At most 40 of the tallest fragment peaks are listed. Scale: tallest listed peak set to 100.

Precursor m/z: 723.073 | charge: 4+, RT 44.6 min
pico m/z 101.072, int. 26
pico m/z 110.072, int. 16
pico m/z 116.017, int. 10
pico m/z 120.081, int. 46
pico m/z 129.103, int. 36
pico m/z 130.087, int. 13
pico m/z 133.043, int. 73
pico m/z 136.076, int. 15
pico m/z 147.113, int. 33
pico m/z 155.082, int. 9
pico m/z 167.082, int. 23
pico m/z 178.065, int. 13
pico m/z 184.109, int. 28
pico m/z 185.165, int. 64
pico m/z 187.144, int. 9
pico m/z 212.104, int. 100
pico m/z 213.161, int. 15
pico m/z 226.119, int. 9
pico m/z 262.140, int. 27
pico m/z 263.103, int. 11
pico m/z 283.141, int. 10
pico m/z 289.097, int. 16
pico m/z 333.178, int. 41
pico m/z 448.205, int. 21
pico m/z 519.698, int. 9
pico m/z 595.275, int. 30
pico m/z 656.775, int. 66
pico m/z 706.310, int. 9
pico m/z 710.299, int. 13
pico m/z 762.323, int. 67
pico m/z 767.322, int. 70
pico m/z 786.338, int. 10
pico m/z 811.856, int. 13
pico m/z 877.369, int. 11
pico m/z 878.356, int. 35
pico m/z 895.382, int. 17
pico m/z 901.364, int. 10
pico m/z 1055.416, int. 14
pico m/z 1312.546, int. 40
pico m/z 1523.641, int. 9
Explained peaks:
* 147.113 = y1 +K
* 262.140 = y2 +D
* 333.178 = y3 +A
* 448.205 = y4 +D
* 595.275 = y5 +F
* 710.299 = y6 +D
* 767.322 = y7 +G
* 895.382 = y8 +Q
* 1055.416 = y9 +C[Carbamidomethyl]
* 213.161 = b2 +LV
* 129.103 = y1-H2O
* 130.087 = y1-NH3
* 878.356 = y8-NH3
* 519.698 = y9-NH3^2+
* 185.165 = a2
* 155.082 = internal-PG
* 184.109 = internal-PN-CO
* 212.104 = internal-PN
* 263.103 = internal-DF
* 283.141 = internal-PGQ
* 289.097 = internal-C[Carbamidomethyl]Q
* 101.072 = immonium Q
* 120.081 = immonium F
* 133.043 = immonium C(cam)
Call: LVPNPGQEDADRDGVGDVC[Carbamidomethyl]QGDFDADK
Confidence: 90%
Lower-ranked matches: none
Monoisotopic mass: 2888.2519 Da
Intensity explained: 70%
Bonds covered: 10 of 26

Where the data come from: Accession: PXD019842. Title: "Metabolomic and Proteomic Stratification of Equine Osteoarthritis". The sample comes from Equus caballus. Sample details: material: synovial fluid; extract: ProteoMiner depleted. Digestion of the proteins employed trypsin. Data acquired on Q Exactive.